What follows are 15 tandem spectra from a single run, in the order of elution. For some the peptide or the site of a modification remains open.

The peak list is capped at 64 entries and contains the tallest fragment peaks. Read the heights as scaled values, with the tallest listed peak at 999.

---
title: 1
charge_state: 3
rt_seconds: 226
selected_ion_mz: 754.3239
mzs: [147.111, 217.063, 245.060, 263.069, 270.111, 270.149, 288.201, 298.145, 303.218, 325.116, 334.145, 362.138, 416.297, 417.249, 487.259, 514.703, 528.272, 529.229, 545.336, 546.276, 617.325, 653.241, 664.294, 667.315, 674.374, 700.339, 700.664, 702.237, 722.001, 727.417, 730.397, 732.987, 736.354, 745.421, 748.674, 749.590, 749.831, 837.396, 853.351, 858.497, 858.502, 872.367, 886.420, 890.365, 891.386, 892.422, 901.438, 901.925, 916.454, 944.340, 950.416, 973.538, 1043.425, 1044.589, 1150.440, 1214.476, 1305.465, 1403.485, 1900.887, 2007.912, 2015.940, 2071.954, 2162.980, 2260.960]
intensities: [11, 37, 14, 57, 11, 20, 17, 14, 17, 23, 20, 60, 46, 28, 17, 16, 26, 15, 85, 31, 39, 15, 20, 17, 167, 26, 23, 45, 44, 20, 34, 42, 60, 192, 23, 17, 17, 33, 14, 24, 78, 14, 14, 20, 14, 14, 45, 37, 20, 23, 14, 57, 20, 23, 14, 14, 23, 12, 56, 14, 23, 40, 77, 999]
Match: M(+15.99)DVENREC(+57.02)S(+79.97)ADLAEELRK
Confidence: almost certain, 99%
Modifications: oxidation on M1, carbamidomethylation on C8 and phosphorylation on S9
Formula: C86H146N27O38PS2
Calculated monoisotopic mass: 2259.9501 Da
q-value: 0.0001
Assigned peaks: y1 147.111, y2 303.218, y3 416.297, y4 545.336, y5 674.374, y6 745.421, y7 858.502, y8 973.538, y9 1044.589, y15²⁺ 950.416, b2 263.069, b3 362.138, b7 890.365, b11 1403.485, b11²⁺ 702.237, y6-H2O 727.417, y15-H3PO4²⁺ 901.438, y16-H3PO4 1900.887, y17-H3PO4 2015.940, b2-H2O 245.060, b7-H2O 872.367, b11-H3PO4 1305.465, b11-H3PO4²⁺ 653.241, a3 334.145, precursor-CH4SO³⁺ 732.987, precursor 2260.960

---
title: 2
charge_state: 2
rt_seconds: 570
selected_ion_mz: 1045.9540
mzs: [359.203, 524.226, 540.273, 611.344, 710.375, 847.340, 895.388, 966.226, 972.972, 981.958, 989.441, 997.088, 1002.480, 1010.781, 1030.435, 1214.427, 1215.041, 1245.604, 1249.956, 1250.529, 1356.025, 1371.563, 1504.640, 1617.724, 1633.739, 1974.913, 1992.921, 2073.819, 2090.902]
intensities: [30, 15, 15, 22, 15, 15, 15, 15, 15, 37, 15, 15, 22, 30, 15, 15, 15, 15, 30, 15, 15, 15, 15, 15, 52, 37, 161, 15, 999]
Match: GREDESTIEVQSFSS(+79.97)PSR
Confidence: less likely, 35%
Alternatives: GREDESTIEVQS(+79.97)FSSPSR [less likely, 10%]; GREDESTIEVQSFS(+79.97)SPSR [less likely, 10%]
Assigned peaks for the first candidate: y3 359.203, y7 847.340, y13 1504.640, y14 1633.739, precursor 2090.902

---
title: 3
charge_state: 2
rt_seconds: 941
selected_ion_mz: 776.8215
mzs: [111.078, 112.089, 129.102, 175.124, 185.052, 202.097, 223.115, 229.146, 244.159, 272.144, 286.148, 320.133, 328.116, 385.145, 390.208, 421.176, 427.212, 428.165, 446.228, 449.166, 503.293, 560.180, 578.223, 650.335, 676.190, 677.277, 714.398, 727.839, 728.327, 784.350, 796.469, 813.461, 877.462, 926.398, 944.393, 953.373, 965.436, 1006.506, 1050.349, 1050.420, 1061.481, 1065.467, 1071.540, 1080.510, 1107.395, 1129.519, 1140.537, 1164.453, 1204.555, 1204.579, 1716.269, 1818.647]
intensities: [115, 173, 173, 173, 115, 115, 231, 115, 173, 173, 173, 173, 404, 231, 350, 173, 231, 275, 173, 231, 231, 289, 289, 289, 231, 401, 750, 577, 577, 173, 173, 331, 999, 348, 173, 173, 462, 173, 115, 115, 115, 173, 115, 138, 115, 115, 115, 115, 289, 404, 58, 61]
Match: SYS(+79.97)EEVGAM(+15.99)IQSR
Confidence: highly likely, 90%
Alternatives: S(+79.97)YSEEVGAM(+15.99)IQSR [less likely, 10%]
Modifications: phosphorylation on S3 and oxidation on M9
Formula: C60H98N17O27PS
Calculated monoisotopic mass: 1551.6276 Da
Assigned peaks for the first candidate: y3 390.208, y4 503.293, y5 650.335, y8 877.462, y9 1006.506, b5 676.190, b9 1050.349, y7-CH4SO 714.398, y8-CH4SO 813.461, y11-H3PO4 1204.555, b4-H3PO4 449.166, b5-H3PO4 578.223, b6-H3PO4 677.277, b10-H3PO4 1065.467, precursor-H3PO4²⁺ 727.839, immonium R-NH3 112.089

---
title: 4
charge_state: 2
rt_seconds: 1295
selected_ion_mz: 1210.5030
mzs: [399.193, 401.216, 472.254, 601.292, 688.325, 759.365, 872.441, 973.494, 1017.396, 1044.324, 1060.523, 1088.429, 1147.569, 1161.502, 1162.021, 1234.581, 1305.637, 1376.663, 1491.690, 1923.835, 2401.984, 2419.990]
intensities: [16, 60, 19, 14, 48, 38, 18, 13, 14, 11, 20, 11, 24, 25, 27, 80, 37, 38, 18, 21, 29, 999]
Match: T(+79.97)DSLTDDTDAASSSTLASEAPER
Confidence: about even, 50%
Alternatives: TDS(+79.97)LTDDTDAASSSTLASEAPER [about even, 45%]
Assigned peaks for the first candidate: y3 401.216, y4 472.254, y5 601.292, y6 688.325, y7 759.365, y8 872.441, y9 973.494, y10 1060.523, y11 1147.569, y12 1234.581, y13 1305.637, y14 1376.663, y15 1491.690, y19 1923.835, b9 1044.324, b4-H3PO4 399.193, b10-H3PO4 1017.396, b11-H3PO4 1088.429, precursor-H3PO4²⁺ 1161.502, precursor 2419.990

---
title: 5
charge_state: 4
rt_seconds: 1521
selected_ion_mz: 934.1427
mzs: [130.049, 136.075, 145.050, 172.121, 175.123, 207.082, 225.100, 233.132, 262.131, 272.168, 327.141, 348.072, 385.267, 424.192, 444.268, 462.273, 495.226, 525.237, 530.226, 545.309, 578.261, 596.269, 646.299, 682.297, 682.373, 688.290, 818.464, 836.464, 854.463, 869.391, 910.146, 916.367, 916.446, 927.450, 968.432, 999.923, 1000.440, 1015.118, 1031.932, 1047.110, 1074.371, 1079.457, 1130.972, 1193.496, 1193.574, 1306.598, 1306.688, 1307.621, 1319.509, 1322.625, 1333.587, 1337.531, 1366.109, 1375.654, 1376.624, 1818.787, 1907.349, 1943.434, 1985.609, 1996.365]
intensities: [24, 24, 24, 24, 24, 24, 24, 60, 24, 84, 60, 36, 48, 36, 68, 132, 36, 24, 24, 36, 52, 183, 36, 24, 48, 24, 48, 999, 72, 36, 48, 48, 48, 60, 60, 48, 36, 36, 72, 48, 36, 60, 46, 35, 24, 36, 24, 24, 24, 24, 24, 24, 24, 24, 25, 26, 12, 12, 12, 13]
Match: TPYYAPDVGDGGLS(+79.97)PTPDDDRM(+15.99)QM(+15.99)DSASHAEAVR
Confidence: highly likely, 85%
Modifications: phosphorylation on S14, oxidation on M22 and oxidation on M24
Formula: C151H230N43O62PS2
Calculated monoisotopic mass: 3732.5346 Da
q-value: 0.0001
Assigned peaks: y5 545.309, y6 682.373, y9 927.450, y18²⁺ 1031.932, y18³⁺ 688.290, y20²⁺ 1130.972, b4 525.237, b5 596.269, b10 1079.457, b12 1193.496, b13 1306.598, y24-NH3²⁺ 1319.509, b5-H2O 578.261, b24-H2O²⁺ 1337.531, int PYYA 495.226, immonium Y 136.075

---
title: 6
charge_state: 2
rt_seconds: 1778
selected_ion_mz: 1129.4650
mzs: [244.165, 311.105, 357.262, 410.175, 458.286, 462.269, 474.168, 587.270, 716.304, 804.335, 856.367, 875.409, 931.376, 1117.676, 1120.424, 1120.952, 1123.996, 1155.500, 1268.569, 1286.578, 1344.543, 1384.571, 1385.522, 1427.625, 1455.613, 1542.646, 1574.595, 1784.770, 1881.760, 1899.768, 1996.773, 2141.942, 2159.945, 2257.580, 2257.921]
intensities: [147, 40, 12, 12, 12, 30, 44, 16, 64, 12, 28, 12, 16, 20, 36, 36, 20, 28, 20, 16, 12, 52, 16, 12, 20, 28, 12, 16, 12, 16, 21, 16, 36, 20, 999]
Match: M(+15.99)YYLESAGGDGDQTS(+79.97)ETIPK
Confidence: about even, 45%
Alternatives: M(+15.99)YYLESAGGDGDQTSET(+79.97)IPK [less likely, 20%]; M(+15.99)YYLESAGGDGDQT(+79.97)SETIPK [less likely, 20%]
Assigned peaks for the first candidate: y2 244.165, y10 1155.500, y13 1384.571, y14 1455.613, y15 1542.646, y17 1784.770, b2 311.105, b3 474.168, b5 716.304, b8 931.376, y13-H3PO4 1286.578, b3-CH4SO 410.175, b7-H2O 856.367, b13-H2O 1385.522, b18-H2O 1996.773, precursor-NH3²⁺ 1120.952, precursor 2257.921

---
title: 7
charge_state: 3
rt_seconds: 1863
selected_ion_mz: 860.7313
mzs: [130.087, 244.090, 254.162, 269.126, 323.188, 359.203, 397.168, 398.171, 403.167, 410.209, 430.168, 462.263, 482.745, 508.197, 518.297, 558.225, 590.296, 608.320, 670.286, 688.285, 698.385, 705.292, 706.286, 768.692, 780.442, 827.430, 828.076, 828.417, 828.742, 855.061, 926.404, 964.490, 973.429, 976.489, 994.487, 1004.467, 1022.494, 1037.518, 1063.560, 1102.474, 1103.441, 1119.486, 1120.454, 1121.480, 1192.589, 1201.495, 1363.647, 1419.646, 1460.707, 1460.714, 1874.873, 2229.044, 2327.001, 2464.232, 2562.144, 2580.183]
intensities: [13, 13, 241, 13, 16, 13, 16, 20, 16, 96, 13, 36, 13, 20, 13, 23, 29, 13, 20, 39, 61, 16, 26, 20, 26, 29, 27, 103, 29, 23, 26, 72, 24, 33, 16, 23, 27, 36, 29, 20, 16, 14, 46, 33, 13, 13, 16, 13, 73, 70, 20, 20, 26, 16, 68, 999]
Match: RPSS(+79.97)PTPTSEPGNEVHEYQFLK
Confidence: more likely than not, 65%
Alternatives: RPS(+79.97)SPTPTSEPGNEVHEYQFLK [less likely, 20%]
Assigned peaks for the first candidate: y5 698.385, y6 827.430, y7 964.490, y7²⁺ 482.745, y8 1063.560, y9 1192.589, y11 1363.647, y12 1460.714, y16 1874.873, y20 2327.001, b2 254.162, b4 508.197, b6 706.286, b10 1120.454, y1-NH3 130.087, y4-NH3 518.297, y20-H3PO4 2229.044, b3-H2O 323.188, b4-H3PO4 410.209, b6-H3PO4 608.320, b6-H2O 688.285, b9-H2O 973.429, b10-H3PO4 1022.494, b10-H2O 1102.474, b10-NH3 1103.441, b14-H3PO4 1419.646, precursor-H3PO4³⁺ 828.076, precursor-NH3³⁺ 855.061, int HEY 430.168, int HEYQ 558.225

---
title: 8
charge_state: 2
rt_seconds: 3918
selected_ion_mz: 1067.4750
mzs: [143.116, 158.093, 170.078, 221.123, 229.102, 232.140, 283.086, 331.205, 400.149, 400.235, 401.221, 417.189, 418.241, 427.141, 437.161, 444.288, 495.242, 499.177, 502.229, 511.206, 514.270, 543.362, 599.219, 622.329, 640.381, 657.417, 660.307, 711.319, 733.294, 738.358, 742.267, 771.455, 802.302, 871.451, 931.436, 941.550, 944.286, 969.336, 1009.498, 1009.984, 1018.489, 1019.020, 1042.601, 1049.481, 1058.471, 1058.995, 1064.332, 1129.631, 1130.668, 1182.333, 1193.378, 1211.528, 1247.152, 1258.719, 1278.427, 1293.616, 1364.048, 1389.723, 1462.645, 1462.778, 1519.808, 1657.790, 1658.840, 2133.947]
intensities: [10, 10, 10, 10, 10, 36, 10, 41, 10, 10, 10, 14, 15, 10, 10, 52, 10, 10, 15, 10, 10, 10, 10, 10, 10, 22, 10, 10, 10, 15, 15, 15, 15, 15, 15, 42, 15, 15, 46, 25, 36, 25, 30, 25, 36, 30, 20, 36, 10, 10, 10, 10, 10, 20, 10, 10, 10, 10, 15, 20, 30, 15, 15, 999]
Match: GESSS(+79.97)SGGFESTGLNNVIVGR
Confidence: less likely, 30%
Alternatives: GESSSS(+79.97)GGFESTGLNNVIVGR [less likely, 25%]; GESS(+79.97)SSGGFESTGLNNVIVGR [less likely, 25%]; GES(+79.97)SSSGGFESTGLNNVIVGR [less likely, 15%]
Assigned peaks for the first candidate: y2 232.140, y3 331.205, y4 444.288, y5 543.362, y6 657.417, y7 771.455, y9 941.550, y10 1042.601, y11 1129.631, y14 1462.778, y15 1519.808, b12 1193.378, y1-NH3 158.093, y6-NH3 640.381, precursor-H3PO4²⁺ 1018.489, precursor-H2O²⁺ 1058.471, precursor 2133.947

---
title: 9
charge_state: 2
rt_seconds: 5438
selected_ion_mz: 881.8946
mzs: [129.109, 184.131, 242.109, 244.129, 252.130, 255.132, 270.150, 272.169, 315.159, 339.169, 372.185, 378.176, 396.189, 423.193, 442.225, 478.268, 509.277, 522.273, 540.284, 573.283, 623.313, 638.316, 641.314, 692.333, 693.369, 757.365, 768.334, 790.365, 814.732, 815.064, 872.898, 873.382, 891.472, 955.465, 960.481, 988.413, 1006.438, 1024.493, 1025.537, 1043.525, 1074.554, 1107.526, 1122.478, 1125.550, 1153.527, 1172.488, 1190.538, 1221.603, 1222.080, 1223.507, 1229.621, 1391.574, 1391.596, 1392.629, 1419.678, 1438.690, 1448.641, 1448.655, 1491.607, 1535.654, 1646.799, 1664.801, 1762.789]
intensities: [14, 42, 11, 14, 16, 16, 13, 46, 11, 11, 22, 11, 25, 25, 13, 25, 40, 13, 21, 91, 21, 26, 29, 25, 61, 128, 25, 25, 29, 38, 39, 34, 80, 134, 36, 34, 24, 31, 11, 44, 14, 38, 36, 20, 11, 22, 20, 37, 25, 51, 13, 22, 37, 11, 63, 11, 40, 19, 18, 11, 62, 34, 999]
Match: AGVSGPATS(+79.97)PTPSPGM(+15.99)PR
Confidence: almost certain, 98%
Modifications: phosphorylation on S9 and oxidation on M16
Formula: C70H116N21O28PS
Calculated monoisotopic mass: 1761.7757 Da
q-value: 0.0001
Assigned peaks: y2 272.169, y5 573.283, y7 757.365, y9 955.465, y10 1122.478, y11 1223.507, y13 1391.596, y14 1448.641, y15 1535.654, y15²⁺ 768.334, b5 372.185, b7 540.284, b8 641.314, b11 1006.438, b16 1491.607, y7-CH4SO 693.369, y9-CH4SO 891.472, y10-H3PO4 1024.493, y11-H3PO4 1125.550, b7-H2O 522.273, b8-H2O 623.313, b11-H2O 988.413, b13-H2O 1172.488, precursor-H2O²⁺ 872.898, precursor-NH3²⁺ 873.382, precursor 1762.789, int GVS 244.129

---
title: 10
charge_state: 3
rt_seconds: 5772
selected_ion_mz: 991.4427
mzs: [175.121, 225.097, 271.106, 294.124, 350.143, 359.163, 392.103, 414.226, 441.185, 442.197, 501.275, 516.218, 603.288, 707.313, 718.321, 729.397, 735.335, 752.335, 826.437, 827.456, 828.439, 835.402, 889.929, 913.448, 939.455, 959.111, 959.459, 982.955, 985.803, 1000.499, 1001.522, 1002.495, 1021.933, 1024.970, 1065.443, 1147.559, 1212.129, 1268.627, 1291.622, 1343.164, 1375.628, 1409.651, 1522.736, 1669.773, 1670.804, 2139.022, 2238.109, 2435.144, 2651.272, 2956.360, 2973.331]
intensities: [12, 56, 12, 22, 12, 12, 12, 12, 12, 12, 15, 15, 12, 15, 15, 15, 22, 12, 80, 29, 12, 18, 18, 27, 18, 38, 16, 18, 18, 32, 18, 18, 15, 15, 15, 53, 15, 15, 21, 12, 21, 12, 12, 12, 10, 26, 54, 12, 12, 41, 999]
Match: SHSFGGGGS(+79.97)AGLHAFNNFFSSPPSSPVSR
Confidence: more likely than not, 65%
Alternatives: SHS(+79.97)FGGGGSAGLHAFNNFFSSPPSSPVSR [less likely, 20%]
Assigned peaks for the first candidate: y1 175.121, y7 729.397, y8 826.437, y10 1000.499, y11 1147.559, y14 1522.736, y15 1669.773, y15²⁺ 835.402, y17²⁺ 939.455, b2 225.097, b5 516.218, b3-H2O 294.124, b4-H2O 441.185, b20-NH3²⁺ 1021.933, b21-H3PO4²⁺ 1024.970, b21-NH3²⁺ 1065.443

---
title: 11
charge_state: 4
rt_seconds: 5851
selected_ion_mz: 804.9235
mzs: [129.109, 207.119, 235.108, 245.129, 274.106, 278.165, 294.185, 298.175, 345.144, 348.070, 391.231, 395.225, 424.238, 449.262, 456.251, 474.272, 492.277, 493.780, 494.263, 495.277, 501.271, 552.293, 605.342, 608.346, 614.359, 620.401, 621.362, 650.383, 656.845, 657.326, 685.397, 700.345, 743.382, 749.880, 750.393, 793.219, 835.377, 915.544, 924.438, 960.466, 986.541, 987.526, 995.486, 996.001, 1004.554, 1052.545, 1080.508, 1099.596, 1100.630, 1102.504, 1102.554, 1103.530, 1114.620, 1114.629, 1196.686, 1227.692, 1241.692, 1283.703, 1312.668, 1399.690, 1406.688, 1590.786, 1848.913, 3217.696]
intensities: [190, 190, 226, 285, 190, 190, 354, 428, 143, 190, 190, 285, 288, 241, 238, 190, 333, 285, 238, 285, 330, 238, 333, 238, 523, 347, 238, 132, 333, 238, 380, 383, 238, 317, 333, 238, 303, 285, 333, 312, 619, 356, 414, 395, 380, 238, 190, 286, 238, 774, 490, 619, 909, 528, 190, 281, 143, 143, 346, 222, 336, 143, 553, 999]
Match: KPPPVTPPTQAIAADSFVSPLPGIHSISS(+79.97)PK
Confidence: about even, 55%
Alternatives: KPPPVTPPTQAIAADSFVSPLPGIHSIS(+79.97)SPK [less likely, 20%]; KPPPVTPPTQAIAADSFVSPLPGIHS(+79.97)ISSPK [less likely, 15%]
Assigned peaks for the first candidate: y7 835.377, y12 1312.668, y12²⁺ 656.845, y13 1399.690, y13²⁺ 700.345, y14²⁺ 749.880, y17²⁺ 924.438, y19²⁺ 995.486, b9 915.544, b11 1114.629, b12 1227.692, b12²⁺ 614.359, b14²⁺ 685.397, y10-H3PO4 1004.554, b9-H2O²⁺ 449.262, b12-H2O²⁺ 605.342, int ADS 274.106, int PVT 298.175, int AADS 345.144, int PPPV 391.231

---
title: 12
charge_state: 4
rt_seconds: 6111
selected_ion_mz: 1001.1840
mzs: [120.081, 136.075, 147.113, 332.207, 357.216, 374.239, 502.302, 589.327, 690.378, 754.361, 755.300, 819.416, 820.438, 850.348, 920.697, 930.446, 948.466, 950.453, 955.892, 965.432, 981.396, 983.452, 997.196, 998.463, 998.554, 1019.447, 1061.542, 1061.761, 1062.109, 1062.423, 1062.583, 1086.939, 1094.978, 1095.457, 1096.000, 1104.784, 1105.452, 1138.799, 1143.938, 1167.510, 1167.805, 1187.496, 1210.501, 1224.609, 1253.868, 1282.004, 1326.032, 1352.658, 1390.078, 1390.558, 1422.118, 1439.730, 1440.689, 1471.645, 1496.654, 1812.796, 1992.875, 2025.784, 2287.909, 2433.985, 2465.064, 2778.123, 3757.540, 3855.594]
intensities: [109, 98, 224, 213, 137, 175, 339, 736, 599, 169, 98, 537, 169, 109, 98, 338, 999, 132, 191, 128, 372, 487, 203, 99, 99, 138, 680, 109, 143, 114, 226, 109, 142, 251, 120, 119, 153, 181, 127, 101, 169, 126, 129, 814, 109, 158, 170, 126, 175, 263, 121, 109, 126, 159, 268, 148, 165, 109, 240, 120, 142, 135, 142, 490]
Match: FGS(+79.97)GNRDNDEERPDLQNFDFESQYLEETSQQVK
Confidence: highly likely, 90%
Modifications: phosphorylation on S3
Formula: C166H246N47O67P
Calculated monoisotopic mass: 4000.7025 Da
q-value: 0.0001
Assigned peaks: y1 147.113, y3 374.239, y4 502.302, y5 589.327, y6 690.378, y7 819.416, y8 948.466, y9 1061.542, y10 1224.609, y11 1352.658, y12 1439.730, b16²⁺ 955.892, b19²⁺ 1143.938, b20 2433.985, b21²⁺ 1282.004, b23 2778.123, b26³⁺ 1061.761, b27³⁺ 1104.784, b32 3855.594, y3-NH3 357.216, y8-H2O 930.446, y24-NH3²⁺ 1471.645, b16-H3PO4 1812.796, b19-H3PO4²⁺ 1094.978, b21-H3PO4 2465.064, b24-H3PO4²⁺ 1422.118, immonium F 120.081, immonium Y 136.075

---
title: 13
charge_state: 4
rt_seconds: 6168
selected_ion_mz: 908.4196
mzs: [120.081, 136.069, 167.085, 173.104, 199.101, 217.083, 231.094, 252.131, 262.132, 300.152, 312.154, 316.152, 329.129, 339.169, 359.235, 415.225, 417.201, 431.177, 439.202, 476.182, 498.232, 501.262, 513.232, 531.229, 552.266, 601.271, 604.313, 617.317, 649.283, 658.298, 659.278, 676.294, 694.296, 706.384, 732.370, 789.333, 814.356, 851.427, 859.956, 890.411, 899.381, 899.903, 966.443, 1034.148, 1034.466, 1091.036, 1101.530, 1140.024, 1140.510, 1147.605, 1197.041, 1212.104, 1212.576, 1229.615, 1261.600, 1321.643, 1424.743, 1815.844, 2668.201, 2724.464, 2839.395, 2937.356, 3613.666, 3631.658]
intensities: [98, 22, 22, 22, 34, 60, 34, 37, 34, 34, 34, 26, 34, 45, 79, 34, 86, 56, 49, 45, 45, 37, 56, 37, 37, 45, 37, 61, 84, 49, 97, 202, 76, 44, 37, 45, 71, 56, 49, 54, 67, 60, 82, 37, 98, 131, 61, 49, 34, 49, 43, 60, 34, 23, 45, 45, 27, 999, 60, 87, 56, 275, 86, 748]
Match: ESLSNYPTAFGANPLES(+79.97)ALRQSNHAYDEEALR
Confidence: more likely than not, 80%
Alternatives: ESLSNYPTAFGANPLESALRQS(+79.97)NHAYDEEALR [less likely, 10%]
Assigned peaks for the first candidate: y3 359.235, y5 617.317, y8 966.443, y9²⁺ 552.266, y14²⁺ 851.427, y19²⁺ 1140.024, y20²⁺ 1197.041, y23 2668.201, y26 2937.356, y27³⁺ 1034.148, b2 217.083, b4 417.201, b6 694.296, y7-H2O²⁺ 439.202, y19-H3PO4²⁺ 1091.036, y22-H3PO4²⁺ 1212.104, y26-H3PO4 2839.395, b3-H2O 312.154, b5-H2O 513.232, b6-H2O 676.294, immonium F 120.081

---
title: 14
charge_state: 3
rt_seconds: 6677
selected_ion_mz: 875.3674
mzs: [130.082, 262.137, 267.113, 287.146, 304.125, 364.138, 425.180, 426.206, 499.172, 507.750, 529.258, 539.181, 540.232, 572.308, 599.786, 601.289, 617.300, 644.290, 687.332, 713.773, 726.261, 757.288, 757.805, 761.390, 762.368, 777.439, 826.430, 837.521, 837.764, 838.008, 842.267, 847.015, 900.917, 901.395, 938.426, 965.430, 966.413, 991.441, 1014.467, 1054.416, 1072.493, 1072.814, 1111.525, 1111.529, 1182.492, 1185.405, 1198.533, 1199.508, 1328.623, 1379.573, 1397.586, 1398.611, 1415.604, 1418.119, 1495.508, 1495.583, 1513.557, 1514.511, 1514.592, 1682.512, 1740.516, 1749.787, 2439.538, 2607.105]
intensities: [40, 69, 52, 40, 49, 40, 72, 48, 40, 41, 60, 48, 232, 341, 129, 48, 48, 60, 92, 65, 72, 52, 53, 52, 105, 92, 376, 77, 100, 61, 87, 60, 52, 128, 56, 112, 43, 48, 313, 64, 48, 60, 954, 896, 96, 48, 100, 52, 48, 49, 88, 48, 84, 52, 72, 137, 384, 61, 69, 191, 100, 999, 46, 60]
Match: VIGGDSATS(+79.97)ADENESPPTEDPNVDK
Confidence: about even, 45%
Alternatives: VIGGDSAT(+79.97)SADENESPPTEDPNVDK [less likely, 35%]; VIGGDS(+79.97)ATSADENESPPTEDPNVDK [less likely, 10%]
Assigned peaks for the first candidate: y2 262.137, y5 572.308, y6 687.332, y9 1014.467, y9²⁺ 507.750, y10 1111.525, y11²⁺ 599.786, b6 529.258, b11 1054.416, b15 1513.557, b13-H3PO4 1199.508, b15-H3PO4 1415.604, b15-H2O 1495.583, int PPTED 540.232

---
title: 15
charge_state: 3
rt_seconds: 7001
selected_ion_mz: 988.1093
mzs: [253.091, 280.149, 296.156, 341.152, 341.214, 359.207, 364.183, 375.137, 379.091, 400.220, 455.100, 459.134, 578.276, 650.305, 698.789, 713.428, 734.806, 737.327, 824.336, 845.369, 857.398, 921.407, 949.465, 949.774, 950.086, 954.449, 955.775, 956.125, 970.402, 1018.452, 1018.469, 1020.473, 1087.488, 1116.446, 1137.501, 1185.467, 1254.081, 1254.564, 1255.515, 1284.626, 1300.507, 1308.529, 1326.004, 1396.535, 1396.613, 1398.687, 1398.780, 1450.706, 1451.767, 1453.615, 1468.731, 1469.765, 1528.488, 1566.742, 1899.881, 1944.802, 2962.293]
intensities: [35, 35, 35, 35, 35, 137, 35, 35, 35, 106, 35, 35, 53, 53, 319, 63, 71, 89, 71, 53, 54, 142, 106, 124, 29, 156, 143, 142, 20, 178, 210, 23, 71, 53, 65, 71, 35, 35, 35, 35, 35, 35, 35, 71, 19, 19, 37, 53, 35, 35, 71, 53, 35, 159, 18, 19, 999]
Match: ISLPSSKPTS(+79.97)QSTTAPNS(+79.97)PPSSGSM(+15.99)PSR
Confidence: less likely, 20%
Alternatives: ISLPSSKPTSQS(+79.97)TTAPNS(+79.97)PPSSGSM(+15.99)PSR [less likely, 15%]; ISLPSSKPT(+79.97)SQSTTAPNS(+79.97)PPSSGSM(+15.99)PSR [less likely, 15%]; IS(+79.97)LPSSKPTSQSTTAPNS(+79.97)PPSSGSM(+15.99)PSR [less likely, 10%]
Assigned peaks for the first candidate: y3 359.207, y6 650.305, y7 737.327, y9 921.407, y10 1018.469, y11 1185.467, y13 1396.535, y13²⁺ 698.789, b7 713.428, b15 1566.742, b18 1944.802, y11-H3PO4 1087.488, y21-H2O²⁺ 1116.446, precursor 2962.293, int PSSK 400.220

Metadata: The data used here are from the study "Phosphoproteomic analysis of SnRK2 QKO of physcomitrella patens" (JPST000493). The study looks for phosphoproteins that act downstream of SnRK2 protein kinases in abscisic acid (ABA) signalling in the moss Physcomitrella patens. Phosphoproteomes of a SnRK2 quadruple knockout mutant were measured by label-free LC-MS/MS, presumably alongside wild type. Phosphopeptide analysis by LC-MS/MS on a TripleTOF 5600; identification with Mascot and label-free quantification with Skyline. Sample conditions: organism: Physcomitrella patens. Proteins were subjected to digestion with trypsin. The mass spectrometer was TripleTOF 5600.